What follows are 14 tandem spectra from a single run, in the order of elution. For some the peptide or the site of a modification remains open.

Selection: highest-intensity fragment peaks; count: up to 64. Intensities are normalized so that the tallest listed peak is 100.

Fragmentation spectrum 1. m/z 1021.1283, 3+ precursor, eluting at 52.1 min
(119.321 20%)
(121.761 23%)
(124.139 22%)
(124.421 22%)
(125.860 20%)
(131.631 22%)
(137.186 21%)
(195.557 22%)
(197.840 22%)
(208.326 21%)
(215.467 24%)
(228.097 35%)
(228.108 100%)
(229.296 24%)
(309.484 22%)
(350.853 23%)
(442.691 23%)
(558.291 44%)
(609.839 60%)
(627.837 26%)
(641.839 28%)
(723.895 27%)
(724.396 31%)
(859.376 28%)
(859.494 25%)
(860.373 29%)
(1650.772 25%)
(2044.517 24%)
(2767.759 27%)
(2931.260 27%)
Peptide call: [TMT6plex]-K[TMT6plex]AYM[Oxidation]QGEVEFEDGEN[Deamidated]GEDGAASPR
Conf.: 60%
Observed mass: 3060.363 Da
Labelled peaks: 558.291 = y6+, 641.839 = b7++, 859.376 = y9+, 860.373 = y9+ 13C

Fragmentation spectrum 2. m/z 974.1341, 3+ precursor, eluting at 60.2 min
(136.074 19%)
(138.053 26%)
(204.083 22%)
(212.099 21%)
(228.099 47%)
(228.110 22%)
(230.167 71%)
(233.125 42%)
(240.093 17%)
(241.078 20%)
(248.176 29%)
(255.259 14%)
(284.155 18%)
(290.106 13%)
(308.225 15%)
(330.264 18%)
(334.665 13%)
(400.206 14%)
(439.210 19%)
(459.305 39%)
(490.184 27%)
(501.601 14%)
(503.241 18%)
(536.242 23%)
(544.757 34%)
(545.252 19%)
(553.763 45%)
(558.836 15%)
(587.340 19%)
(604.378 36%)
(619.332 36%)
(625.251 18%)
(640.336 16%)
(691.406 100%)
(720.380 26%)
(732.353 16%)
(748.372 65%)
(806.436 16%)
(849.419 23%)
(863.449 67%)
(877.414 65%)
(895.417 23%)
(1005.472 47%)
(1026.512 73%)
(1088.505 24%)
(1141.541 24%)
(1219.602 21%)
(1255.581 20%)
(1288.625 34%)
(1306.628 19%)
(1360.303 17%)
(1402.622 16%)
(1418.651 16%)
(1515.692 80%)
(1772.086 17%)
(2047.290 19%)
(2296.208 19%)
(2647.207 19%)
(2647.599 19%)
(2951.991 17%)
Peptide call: K[TMT6plex]TC[Carbamidomethyl]EEQTLSVPYNDYGDSK[TMT6plex]DI
Conf.: 99%
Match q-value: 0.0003
Observed mass: 2919.380 Da
Order not fixed by the main ion series: K1-T2, K19-I21
Labelled peaks: 136.074 = imm(Y), 230.167 = intact tag, 284.155 = SVP internal, 330.264 = a1+, 439.210 = b5++, 459.305 = b2+, 490.184 = PYND internal, 503.241 = b6++, 544.757 = b7-H2O++, 545.252 = b7-NH3++, 553.763 = b7++, 604.378 = y3+, 619.332 = b3+, 691.406 = y4+, 720.380 = a4+, 748.372 = b4+, 806.436 = y5+, 849.419 = a5+, 863.449 = y6+, 877.414 = b5+, 1005.472 = b6+, 1026.512 = y7+, 1088.505 = b7-H2O+, 1141.541 = y8+, 1219.602 = b8+, 1255.581 = y9+, 1288.625 = b9-H2O+, 1306.628 = b9+, 1418.651 = y10+, 1515.692 = y11+

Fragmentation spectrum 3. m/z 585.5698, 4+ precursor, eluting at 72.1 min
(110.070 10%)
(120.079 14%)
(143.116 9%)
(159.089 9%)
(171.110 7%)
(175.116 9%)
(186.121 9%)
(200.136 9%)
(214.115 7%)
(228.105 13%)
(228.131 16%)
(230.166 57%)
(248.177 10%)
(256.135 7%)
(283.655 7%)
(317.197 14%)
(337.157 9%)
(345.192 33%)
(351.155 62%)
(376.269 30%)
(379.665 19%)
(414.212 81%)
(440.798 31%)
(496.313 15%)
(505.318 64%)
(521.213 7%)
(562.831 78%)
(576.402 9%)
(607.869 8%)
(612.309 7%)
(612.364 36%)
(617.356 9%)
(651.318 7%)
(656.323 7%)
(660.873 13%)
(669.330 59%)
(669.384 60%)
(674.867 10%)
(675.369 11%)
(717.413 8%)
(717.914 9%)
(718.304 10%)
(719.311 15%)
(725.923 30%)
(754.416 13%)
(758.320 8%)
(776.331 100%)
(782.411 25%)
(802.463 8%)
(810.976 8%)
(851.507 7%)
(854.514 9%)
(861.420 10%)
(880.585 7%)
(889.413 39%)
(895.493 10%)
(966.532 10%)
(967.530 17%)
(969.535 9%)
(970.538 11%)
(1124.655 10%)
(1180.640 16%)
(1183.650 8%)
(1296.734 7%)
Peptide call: [TMT6plex]-DC[Carbamidomethyl]P[Oxidation]TGILNVDEFK[TMT6plex]K[TMT6plex]
Conf.: 70%
Observed mass: 2338.250 Da
Labelled peaks: 120.079 = imm(F), 143.116 = GI-CO internal, 171.110 = GI internal, 186.121 = NV-CO internal, 200.136 = LN-CO internal, 214.115 = NV internal, 228.131 = LN internal, 230.166 = intact tag, 317.197 = a1+, 345.192 = b1+, 376.269 = y1+, 440.798 = y3++, 496.313 = y4-H2O++, 505.318 = y4++, 562.831 = y5++, 612.364 = y6++, 660.873 = y7-NH3++, 669.384 = y7++, 717.413 = y8-NH3++, 717.914 = y8-NH3++ 13C, 719.311 = b4+, 725.923 = y8++, 758.320 = b5-H2O+, 776.331 = b5+, 802.463 = y10-NH3++, 810.976 = y10++, 861.420 = a6+, 880.585 = y3+, 889.413 = b6+, 1124.655 = y5+

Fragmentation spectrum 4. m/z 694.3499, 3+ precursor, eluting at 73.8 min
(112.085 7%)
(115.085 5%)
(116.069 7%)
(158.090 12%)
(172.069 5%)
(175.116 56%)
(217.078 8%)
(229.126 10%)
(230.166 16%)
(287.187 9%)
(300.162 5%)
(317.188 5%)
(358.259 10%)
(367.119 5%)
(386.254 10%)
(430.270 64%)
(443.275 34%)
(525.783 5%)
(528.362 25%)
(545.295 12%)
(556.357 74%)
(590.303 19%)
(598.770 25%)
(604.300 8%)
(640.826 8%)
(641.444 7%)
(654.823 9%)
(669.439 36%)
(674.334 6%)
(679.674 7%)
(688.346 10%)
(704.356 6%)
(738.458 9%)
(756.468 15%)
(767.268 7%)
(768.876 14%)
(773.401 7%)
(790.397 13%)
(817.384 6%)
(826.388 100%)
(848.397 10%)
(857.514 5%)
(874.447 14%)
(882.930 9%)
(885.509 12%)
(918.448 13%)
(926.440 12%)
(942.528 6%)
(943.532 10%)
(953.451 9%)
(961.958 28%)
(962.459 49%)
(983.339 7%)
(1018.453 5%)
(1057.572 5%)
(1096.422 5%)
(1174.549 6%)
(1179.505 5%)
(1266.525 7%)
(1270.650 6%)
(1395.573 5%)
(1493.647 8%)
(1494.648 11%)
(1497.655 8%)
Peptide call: [TMT6plex]-GVGIISEGNETVEDIAAR with a sodium ion in place of a proton (+21.982 Da); the site is not settled
Conf.: 90%
Observed mass: 2080.028 Da
Labelled peaks: 112.085 = imm(R-NH3), 158.090 = y1-NH3+, 172.069 = GN internal, 175.116 = y1+, 217.078 = SE internal, 229.126 = y2-NH3+, 230.166 = intact tag, 287.187 = b1+, 300.162 = y3-NH3+, 317.188 = y3+, 358.259 = a2+, 367.119 = NE[Cation:Na]T internal, 386.254 = b2+, 430.270 = y4+, 443.275 = b3+, 528.362 = a4+, 545.295 = y5+, 556.357 = b4+, 598.770 = y11++, 641.444 = a5+, 669.439 = b5+, 674.334 = y6+, 688.346 = precursor-H2O+++, 738.458 = b6-H2O+, 756.468 = b6+, 773.401 = y7+, 848.397 = y16++, 857.514 = a7+, 874.447 = y8+, 885.509 = b7+, 942.528 = b8+, 1179.505 = y11-NH3+, 1395.573 = y13-NH3+

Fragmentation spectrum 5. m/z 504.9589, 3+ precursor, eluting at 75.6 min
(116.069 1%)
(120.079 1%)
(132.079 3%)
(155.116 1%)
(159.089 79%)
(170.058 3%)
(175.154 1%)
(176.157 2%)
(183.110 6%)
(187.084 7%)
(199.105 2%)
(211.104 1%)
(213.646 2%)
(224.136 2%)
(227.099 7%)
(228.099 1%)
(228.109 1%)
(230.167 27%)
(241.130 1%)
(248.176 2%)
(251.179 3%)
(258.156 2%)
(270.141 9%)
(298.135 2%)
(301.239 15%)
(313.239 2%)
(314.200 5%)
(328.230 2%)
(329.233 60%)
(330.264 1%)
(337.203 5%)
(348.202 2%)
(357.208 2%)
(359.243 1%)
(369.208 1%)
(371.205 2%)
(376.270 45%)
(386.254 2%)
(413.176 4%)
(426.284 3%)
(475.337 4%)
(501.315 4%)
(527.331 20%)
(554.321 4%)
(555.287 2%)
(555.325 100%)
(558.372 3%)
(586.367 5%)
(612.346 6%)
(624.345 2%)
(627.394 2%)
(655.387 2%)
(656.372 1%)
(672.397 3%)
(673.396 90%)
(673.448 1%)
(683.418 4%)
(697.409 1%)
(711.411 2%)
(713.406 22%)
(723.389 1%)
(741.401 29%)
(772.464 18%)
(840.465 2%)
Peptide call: [TMT6plex]-VPEWVDT[Dehydrated]VK[TMT6plex]
Conf.: 75%
Other possibilities: [TMT6plex]-VPEWVD[Dehydrated]TVK[TMT6plex] 15%
Observed mass: 1511.855 Da
Labelled peaks for the leading candidate: 155.116 = T[Dehydrated]V-CO internal, 159.089 = imm(W), 183.110 = T[Dehydrated]V internal, 199.105 = PE-CO internal, 227.099 = PE internal, 230.167 = intact tag, 298.135 = VDT[Dehydrated] internal, 301.239 = a1+, 329.233 = b1+, 337.203 = y4++, 359.243 = y1-NH3+, 376.270 = y1+, 413.176 = PEW internal, 426.284 = b2+, 475.337 = y2+, 527.331 = a3+, 555.325 = b3+, 558.372 = y3+, 655.387 = y4-H2O+, 656.372 = y4-NH3+, 673.396 = y4+, 713.406 = a4+, 723.389 = b4-H2O+, 741.401 = b4+, 772.464 = y5+, 840.465 = b5+

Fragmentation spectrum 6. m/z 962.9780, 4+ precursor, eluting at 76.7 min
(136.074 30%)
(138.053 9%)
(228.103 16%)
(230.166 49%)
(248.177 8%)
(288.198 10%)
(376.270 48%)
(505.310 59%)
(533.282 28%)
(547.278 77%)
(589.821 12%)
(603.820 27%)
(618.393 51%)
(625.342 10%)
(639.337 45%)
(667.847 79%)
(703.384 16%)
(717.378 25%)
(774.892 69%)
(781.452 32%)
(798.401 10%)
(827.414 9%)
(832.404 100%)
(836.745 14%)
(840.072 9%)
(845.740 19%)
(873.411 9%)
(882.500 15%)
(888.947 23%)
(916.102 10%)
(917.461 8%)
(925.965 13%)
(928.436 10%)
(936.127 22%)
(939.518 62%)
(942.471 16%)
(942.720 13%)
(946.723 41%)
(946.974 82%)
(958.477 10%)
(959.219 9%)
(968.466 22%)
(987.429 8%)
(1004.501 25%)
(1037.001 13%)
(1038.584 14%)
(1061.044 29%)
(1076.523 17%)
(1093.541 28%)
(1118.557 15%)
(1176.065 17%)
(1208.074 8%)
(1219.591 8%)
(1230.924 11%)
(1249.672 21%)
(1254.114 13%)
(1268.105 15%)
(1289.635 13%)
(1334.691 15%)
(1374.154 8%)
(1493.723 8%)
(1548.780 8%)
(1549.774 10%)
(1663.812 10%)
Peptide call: [TMT6plex]-C[Carbamidomethyl]IRFASEIAGVDDLGTTGRGNDM[Oxidation]QVGTYIEK[TMT6plex] picked at isotope +1
Conf.: 98%
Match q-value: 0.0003
Observed mass: 3847.883 Da (M+1 peak)
Order not fixed by the main ion series: C1-E7, T16-D22, M23-Q24
Labelled peaks: 136.074 = imm(Y), 230.166 = intact tag, 376.270 = y1+, 505.310 = y2+, 547.278 = b7++, 603.820 = b8++, 618.393 = y3+, 639.337 = b9++, 667.847 = b10++, 717.378 = b11++, 774.892 = b12++, 781.452 = y4+, 832.404 = b13++, 845.740 = b22+++, 882.500 = y5+, 888.947 = b14++, 917.461 = b15++, 939.518 = y6+, 946.723 = precursor-CH4SO++++, 946.974 = precursor-CH4SO++++ 13C, 1038.584 = y7+, 1076.523 = b7-NH3+, 1093.541 = b7+, 1176.065 = y20-CH4SO++, 1208.074 = y20++, 1249.672 = y9-CH4SO+, 1268.105 = b22++, 1334.691 = b10+, 1548.780 = b12+, 1549.774 = b12+ 13C, 1663.812 = b13+

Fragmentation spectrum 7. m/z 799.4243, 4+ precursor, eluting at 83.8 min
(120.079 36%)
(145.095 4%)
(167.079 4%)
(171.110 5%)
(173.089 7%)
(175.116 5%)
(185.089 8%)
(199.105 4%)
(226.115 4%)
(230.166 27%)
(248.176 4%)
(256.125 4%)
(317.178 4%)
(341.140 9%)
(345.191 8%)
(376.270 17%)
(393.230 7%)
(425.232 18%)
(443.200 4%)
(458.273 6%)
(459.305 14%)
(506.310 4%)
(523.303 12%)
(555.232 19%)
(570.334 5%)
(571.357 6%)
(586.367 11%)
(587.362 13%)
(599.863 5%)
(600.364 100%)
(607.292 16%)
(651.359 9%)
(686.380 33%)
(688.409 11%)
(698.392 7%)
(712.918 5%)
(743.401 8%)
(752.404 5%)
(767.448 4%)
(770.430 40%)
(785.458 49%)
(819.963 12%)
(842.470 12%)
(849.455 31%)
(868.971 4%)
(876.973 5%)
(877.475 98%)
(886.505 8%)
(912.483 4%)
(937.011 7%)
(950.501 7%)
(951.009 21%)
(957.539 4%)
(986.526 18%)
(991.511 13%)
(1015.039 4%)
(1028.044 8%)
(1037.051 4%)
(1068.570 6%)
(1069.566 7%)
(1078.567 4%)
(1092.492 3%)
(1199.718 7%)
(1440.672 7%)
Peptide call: [TMT6plex]-DLLN[Deamidated]GVK[TMT6plex]PQDVDFATTATPTQM[Oxidation]K[TMT6plex]
Conf.: 99%
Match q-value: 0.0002
Observed mass: 3193.668 Da
Order not fixed by the main ion series: P8-Q9, T16-A17
Labelled peaks: 120.079 = imm(F), 145.095 = AT-CO internal, 171.110 = TP-CO internal, 173.089 = AT internal, 199.105 = TP internal, 226.115 = PQ internal, 230.166 = intact tag, 341.140 = PQD internal, 345.191 = b1+, 376.270 = y1+, 393.230 = y5-CH4SO++, 425.232 = y5++, 458.273 = b2+, 459.305 = y2-CH4SO+, 523.303 = y2+, 555.232 = PQDVD internal, 571.357 = b3+, 587.362 = y3-CH4SO+, 600.364 = b7++, 651.359 = y3+, 686.380 = b4+, 688.409 = y4-CH4SO+, 698.392 = K[TMT6plex]PQD internal, 712.918 = b9++, 743.401 = b5+, 752.404 = y4+, 770.430 = b10++, 785.458 = y5-CH4SO+, 819.963 = b11++, 842.470 = b6+, 849.455 = y5+, 877.475 = b12++, 886.505 = y6-CH4SO+, 950.501 = y6+, 951.009 = b13++, 957.539 = y7-CH4SO+, 986.526 = b14++, 1028.044 = b15-H2O++, 1037.051 = b15++, 1078.567 = b16-H2O++, 1199.718 = b7+

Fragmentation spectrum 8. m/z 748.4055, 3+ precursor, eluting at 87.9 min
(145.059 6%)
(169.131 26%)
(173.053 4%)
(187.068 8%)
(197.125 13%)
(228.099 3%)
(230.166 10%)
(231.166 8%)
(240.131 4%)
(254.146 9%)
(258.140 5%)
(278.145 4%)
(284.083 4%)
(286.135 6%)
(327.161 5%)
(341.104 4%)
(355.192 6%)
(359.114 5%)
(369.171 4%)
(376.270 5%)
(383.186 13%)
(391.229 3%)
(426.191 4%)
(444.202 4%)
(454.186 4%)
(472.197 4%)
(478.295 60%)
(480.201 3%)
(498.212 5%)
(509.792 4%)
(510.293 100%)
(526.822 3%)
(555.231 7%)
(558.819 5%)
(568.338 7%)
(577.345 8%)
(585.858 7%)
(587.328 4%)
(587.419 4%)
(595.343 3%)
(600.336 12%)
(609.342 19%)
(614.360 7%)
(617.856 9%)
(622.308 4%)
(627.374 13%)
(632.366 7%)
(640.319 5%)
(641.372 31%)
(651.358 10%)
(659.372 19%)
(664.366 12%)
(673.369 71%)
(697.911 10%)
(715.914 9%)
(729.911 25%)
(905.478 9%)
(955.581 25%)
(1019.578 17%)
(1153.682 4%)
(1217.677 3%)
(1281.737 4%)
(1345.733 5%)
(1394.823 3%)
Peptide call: [TMT6plex]-K[TMT6plex]M[Oxidation]GLDPTQLPVGEN[Deamidated]GIV
Conf.: 55%
Observed mass: 2242.195 Da
Labelled peaks: 230.166 = intact tag, 231.166 = y2+, 254.146 = PVG internal, 286.135 = GLD internal, 327.161 = PTQ internal, 359.114 = GEN[Deamidated]G internal, 383.186 = GLDP internal, 498.212 = PVGEN[Deamidated] internal, 510.293 = b5++, 555.231 = PVGEN[Deamidated]G internal, 558.819 = b6++, 587.419 = b1+, 600.336 = b7-H2O++, 609.342 = b7++, 664.366 = b8-H2O++, 673.369 = b8++, 729.911 = b9++, 955.581 = b5-CH4SO+, 1019.578 = b5+, 1153.682 = b7-CH4SO+, 1217.677 = b7+, 1281.737 = b8-CH4SO+, 1345.733 = b8+, 1394.823 = b9-CH4SO+

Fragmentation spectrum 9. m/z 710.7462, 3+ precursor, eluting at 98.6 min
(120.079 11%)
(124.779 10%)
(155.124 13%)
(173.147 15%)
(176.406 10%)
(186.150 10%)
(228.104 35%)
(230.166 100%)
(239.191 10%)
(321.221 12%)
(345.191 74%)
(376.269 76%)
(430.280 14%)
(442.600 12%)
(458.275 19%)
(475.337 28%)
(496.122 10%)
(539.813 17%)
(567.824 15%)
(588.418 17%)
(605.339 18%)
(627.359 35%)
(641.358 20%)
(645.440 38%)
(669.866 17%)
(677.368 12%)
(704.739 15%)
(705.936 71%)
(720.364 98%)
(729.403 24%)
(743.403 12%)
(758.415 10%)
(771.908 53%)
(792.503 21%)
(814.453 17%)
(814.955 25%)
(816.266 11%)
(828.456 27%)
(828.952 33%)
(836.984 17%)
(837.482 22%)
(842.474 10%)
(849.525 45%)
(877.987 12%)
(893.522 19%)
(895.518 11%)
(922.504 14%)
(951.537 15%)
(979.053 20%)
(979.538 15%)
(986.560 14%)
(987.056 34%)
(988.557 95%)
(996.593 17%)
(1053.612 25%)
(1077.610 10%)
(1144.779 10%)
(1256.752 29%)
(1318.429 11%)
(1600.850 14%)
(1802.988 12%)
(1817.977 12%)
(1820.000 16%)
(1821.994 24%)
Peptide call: [TMT6plex]-DIFN[Deamidated]K[TMT6plex]GFGFGLVK[TMT6plex]
Conf.: 99%
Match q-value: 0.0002
Observed mass: 2129.217 Da
Order not fixed by the main ion series: none
Labelled peaks: 120.079 = imm(F), 230.166 = intact tag, 345.191 = b1+, 376.269 = y1+, 430.280 = a2+, 458.275 = b2+, 475.337 = y2+, 567.824 = b6++, 588.418 = y3+, 605.339 = b3+, 641.358 = b7++, 645.440 = y4+, 669.866 = b8++, 677.368 = FN[Deamidated]K[TMT6plex]G internal, 704.739 = precursor-H2O+++, 705.936 = y9++, 720.364 = b4+, 743.403 = b9++, 771.908 = b10++, 792.503 = y5+, 828.456 = b11++, 828.952 = b11++ 13C, 836.984 = y11++, 837.482 = y11++ 13C, 849.525 = y6+, 877.987 = b12++, 893.522 = y12++, 996.593 = y7+, 1053.612 = y8+, 1077.610 = b5+

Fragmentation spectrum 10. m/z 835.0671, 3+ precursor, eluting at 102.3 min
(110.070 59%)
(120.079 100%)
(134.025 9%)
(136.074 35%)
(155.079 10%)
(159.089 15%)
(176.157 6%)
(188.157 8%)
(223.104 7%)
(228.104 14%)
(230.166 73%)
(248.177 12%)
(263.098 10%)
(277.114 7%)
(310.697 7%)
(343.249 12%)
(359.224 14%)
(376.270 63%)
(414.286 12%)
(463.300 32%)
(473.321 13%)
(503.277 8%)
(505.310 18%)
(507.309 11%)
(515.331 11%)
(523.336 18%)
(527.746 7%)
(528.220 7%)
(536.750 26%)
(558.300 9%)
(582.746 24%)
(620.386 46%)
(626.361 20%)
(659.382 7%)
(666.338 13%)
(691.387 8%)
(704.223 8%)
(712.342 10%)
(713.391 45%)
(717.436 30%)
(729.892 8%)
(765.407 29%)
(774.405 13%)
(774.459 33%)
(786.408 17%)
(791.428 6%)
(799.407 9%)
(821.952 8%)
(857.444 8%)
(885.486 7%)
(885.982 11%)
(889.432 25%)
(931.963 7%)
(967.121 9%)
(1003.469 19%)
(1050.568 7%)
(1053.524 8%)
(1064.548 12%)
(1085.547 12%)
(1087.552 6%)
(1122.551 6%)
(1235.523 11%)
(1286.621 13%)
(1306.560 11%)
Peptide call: [TMT6plex]-LATGSDDN[Deamidated]C[Carbamidomethyl]AAFFEGPPFK[TMT6plex]
Conf.: 90%
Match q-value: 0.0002
Observed mass: 2502.179 Da
Order not fixed by the main ion series: G4-S5, N8-A10, F13-E14
Labelled peaks: 120.079 = imm(F), 230.166 = intact tag, 310.697 = y3++, 343.249 = b1+, 359.224 = y4++, 376.270 = y1+, 414.286 = b2+, 515.331 = b3+, 523.336 = y2+, 620.386 = y3+, 659.382 = b5+, 717.436 = y4+, 774.405 = b6+, 774.459 = y5+, 885.486 = y6-H2O+, 889.432 = b7+, 1050.568 = y7+, 1235.523 = b10+, 1306.560 = b11+

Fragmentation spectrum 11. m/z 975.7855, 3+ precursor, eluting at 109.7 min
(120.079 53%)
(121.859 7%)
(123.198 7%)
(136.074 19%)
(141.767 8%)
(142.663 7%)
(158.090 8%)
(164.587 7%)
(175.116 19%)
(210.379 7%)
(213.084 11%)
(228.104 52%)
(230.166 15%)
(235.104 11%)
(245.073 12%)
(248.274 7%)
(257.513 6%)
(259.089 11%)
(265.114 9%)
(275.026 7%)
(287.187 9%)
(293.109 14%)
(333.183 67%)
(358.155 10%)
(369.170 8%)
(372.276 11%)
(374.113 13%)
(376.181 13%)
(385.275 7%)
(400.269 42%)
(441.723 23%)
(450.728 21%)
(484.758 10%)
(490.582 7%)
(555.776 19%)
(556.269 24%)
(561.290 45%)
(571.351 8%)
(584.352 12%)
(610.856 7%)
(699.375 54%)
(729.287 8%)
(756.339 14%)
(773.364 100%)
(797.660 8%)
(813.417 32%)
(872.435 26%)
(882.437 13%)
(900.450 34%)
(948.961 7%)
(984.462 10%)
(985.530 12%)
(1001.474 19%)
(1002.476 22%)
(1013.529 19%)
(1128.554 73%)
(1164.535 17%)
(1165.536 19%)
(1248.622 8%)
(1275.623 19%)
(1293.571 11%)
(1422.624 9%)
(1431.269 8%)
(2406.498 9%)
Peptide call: [TMT6plex]-GLPSN[Deamidated]NSLDFLDEEYEVPDLDGTR
Conf.: 98%
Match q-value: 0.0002
Observed mass: 2924.335 Da
Order not fixed by the main ion series: P3-S4, L11-D12, P18-D19, L20-D21, G22-T23
Labelled peaks: 120.079 = imm(F), 136.074 = imm(Y), 158.090 = y1-NH3+, 175.116 = y1+, 213.084 = PD internal, 230.166 = intact tag, 245.073 = DE internal, 259.089 = EE internal, 265.114 = EY-CO internal, 287.187 = b1+, 293.109 = EY internal, 333.183 = y3+, 358.155 = LDE internal, 372.276 = a2+, 374.113 = DEE internal, 376.181 = LDF internal, 400.269 = b2+, 561.290 = y5+, 584.352 = b4+, 699.375 = b5+, 756.339 = y7-NH3+, 773.364 = y7+, 813.417 = b6+, 872.435 = y8+, 882.437 = b7-H2O+, 900.450 = b7+, 985.530 = a8+, 1001.474 = y9+, 1002.476 = y9+ 13C, 1013.529 = b8+, 1128.554 = b9+, 1164.535 = y10+, 1165.536 = y10+ 13C, 1275.623 = b10+, 1293.571 = y11+, 1422.624 = y12+

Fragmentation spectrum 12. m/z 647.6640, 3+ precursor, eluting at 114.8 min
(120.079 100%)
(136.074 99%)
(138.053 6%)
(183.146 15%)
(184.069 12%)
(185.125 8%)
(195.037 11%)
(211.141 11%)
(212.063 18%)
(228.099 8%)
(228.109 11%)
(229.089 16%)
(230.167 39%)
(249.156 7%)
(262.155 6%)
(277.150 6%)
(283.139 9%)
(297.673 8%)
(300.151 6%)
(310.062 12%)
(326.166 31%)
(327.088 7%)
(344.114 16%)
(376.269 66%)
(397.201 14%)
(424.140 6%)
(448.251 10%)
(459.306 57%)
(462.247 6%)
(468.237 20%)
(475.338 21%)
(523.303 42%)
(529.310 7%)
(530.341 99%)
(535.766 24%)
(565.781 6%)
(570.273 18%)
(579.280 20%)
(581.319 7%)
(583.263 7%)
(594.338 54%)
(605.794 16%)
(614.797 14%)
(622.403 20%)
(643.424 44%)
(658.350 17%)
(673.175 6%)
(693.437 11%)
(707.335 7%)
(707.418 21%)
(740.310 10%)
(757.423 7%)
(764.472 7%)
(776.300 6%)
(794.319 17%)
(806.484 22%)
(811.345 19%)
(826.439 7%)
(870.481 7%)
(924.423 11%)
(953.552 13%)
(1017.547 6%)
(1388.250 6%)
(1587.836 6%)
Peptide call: NNDPLDAAIFYLAM[Oxidation]K[TMT6plex]
Conf.: 99%
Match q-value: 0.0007
Observed mass: 1939.970 Da
Order not fixed by the main ion series: P4-A7
Labelled peaks: 120.079 = imm(F), 136.074 = imm(Y), 212.063 = b2-NH3+, 229.089 = b2+, 230.167 = intact tag, 262.155 = y2++, 297.673 = y3++, 300.151 = LDA internal, 326.166 = DPL internal, 327.088 = b3-NH3+, 344.114 = b3+, 376.269 = y1+, 397.201 = PLDA internal, 424.140 = b4-NH3+, 459.306 = y2-CH4SO+, 468.237 = PLDAA internal, 523.303 = y2+, 530.341 = y3-CH4SO+, 581.319 = PLDAAI internal, 594.338 = y3+, 643.424 = y4-CH4SO+, 707.418 = y4+, 740.310 = b7+, 794.319 = b8-NH3+, 806.484 = y5-CH4SO+, 811.345 = b8+, 870.481 = y5+, 924.423 = b9+, 953.552 = y6-CH4SO+, 1017.547 = y6+

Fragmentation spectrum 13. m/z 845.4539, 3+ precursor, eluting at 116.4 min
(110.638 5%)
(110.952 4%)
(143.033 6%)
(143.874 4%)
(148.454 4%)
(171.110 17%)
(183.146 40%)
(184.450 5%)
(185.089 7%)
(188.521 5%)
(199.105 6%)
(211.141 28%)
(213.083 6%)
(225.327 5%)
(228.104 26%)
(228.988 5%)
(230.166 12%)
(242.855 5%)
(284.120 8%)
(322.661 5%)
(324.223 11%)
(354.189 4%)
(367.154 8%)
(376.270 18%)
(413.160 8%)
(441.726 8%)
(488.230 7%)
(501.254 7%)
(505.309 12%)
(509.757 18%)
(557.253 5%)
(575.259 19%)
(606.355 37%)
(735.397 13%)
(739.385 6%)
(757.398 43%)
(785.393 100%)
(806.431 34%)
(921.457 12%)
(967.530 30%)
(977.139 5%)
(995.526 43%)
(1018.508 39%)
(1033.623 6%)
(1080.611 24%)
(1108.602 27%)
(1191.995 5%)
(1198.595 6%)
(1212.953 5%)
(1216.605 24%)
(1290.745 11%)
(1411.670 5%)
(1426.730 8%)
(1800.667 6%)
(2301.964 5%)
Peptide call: [TMT6plex]-M[Oxidation]E[Dehydrated]SPIPILPLPTPDAETEK[TMT6plex]
Conf.: 70%
Other possibilities: [TMT6plex]-M[Oxidation]ES[Dehydrated]PIPILPLPTPDAETEK[TMT6plex] 20%
Observed mass: 2533.340 Da
Labelled peaks for the leading candidate: 171.110 = PT-CO internal, 183.146 = PI-CO internal, 185.089 = SP internal, 199.105 = PT internal, 211.141 = PI internal, 213.083 = PD internal, 230.166 = intact tag, 284.120 = PDA internal, 324.223 = IPI internal, 376.270 = y1+, 413.160 = PDAE internal, 488.230 = b2+, 505.309 = y2+, 509.757 = y7++, 557.253 = b3-H2O+, 575.259 = b3+, 606.355 = y3+, 735.397 = y4+, 757.398 = a5+, 785.393 = b5+, 806.431 = y5+, 921.457 = y6+, 967.530 = a7+, 995.526 = b7+, 1018.508 = y7+, 1080.611 = a8+, 1108.602 = b8+, 1198.595 = y9-H2O+, 1216.605 = y9+, 1426.730 = y11+

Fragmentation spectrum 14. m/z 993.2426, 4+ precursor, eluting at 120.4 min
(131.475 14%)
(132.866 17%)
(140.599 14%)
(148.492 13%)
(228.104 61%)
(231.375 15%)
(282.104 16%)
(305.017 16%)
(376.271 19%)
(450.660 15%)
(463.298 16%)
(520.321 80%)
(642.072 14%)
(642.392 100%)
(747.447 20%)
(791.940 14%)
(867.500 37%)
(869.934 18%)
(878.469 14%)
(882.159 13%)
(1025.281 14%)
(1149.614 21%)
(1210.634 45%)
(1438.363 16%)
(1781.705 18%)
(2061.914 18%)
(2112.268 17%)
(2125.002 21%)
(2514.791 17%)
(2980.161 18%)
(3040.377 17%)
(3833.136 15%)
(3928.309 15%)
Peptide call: [TMT6plex]-GLLEPQIDDPDSNLEEVIDEAN[Deamidated]ALTSVDNLGSK[TMT6plex]
Conf.: 25%
Other possibilities: [TMT6plex]-GLLEPQIDDPDSN[Deamidated]LEEVIDEANALTSVDNLGSK[TMT6plex] 25%
Observed mass: 3968.941 Da
Labelled peaks for the leading candidate: 376.271 = y1+, 463.298 = y2+, 520.321 = y3+, 642.392 = b4+, 747.447 = y5+, 867.500 = b6+, 1149.614 = y9+, 1210.634 = b9+

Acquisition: The sample material stems from Mus musculus. Proteins were digested with trypsin. MS/MS on Orbitrap Exploris 240, fragmentation by HCD.